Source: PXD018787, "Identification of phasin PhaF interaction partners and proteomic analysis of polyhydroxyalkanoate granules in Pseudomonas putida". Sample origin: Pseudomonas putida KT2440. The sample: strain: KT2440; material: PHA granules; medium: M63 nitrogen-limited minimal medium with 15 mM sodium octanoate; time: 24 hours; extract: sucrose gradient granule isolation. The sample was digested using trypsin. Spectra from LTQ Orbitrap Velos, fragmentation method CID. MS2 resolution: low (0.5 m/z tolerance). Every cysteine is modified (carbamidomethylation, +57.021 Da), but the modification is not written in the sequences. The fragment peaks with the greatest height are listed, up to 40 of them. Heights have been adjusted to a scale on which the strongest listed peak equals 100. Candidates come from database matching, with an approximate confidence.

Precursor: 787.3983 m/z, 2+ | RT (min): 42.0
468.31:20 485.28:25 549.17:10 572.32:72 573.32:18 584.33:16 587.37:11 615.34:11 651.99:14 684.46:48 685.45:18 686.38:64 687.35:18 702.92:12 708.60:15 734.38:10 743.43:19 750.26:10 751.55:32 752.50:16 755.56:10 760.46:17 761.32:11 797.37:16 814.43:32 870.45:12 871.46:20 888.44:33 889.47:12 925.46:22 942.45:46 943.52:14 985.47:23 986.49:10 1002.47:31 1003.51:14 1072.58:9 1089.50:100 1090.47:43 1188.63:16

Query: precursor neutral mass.
Result 1572.782 Da; calc: (m/z − 1.00728) × 2.

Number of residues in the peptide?
Residues: 15.

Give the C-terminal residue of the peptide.
K, that is, lysine.

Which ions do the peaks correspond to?
b5-NH3 468.31, b5 485.28, y6 572.32, y6 M+1 573.32, b6-NH3 615.34, y12++ 651.99, y7 686.38, y7 M+1 687.35, y13++ 708.60, b7-NH3 743.43, b7 760.46, b7 M+1 761.32, y8-NH3 797.37, y8 814.43, b8-H2O 870.45, b8-NH3 871.46, b8 888.44, b8 M+1 889.47, y9-NH3 925.46, y9 942.45, y9 M+1 943.52, b9-NH3 985.47, b9-NH3 M+1 986.49, b9 1002.47, b9 M+1 1003.51, y10 1089.50, y10 M+1 1090.47, y11 1188.63

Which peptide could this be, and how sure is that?
SAINVFQQNPGAEAK
Confidence in the match: firm

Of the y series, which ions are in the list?
y6, y7, y8, y9, y10, y11, y12 and y13.

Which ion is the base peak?
That peak, m/z 1089.50, is y10: the last 10 residues (FQQNPGAEAK), charge 1+.

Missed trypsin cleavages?
No site was missed.